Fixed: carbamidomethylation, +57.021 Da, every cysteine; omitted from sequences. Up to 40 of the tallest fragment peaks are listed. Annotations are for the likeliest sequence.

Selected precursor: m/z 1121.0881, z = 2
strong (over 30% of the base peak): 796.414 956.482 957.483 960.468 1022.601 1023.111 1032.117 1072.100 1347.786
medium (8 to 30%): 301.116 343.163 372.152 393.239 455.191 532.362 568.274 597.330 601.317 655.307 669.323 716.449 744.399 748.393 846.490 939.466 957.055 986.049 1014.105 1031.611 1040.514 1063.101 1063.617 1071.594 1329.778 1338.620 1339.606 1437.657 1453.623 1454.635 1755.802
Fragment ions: 846.490 -> y8+ | 1347.786 -> y13+ | 1329.778 -> y13-H2O+ | 532.362 -> b5-H3PO4+ | 796.414 -> b7-H3PO4+ | 1072.100 -> prec-H3PO4++
Peptide candidates:
#1 K(+4)GPR(+6)T(ph)PS(ph)PPPPIPEDIALGK(+4), 60%
Neutral mass: 2240.162 Da

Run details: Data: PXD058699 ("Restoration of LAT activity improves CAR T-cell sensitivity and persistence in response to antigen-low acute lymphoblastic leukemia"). The sample derives from Homo sapiens. The sample: strain: Jurkat (CD22BBz CAR clone) co-incubated with NALM6; material: cells; time: 15 min co-incubation; extract: phosphopeptides (TiO2 and Fe-NTA enrichment); fraction: high pH fraction 11. Enzyme used for proteolysis: trypsin. The mass spectrometer used was Q Exactive HF-X, with HCD as the fragmentation method.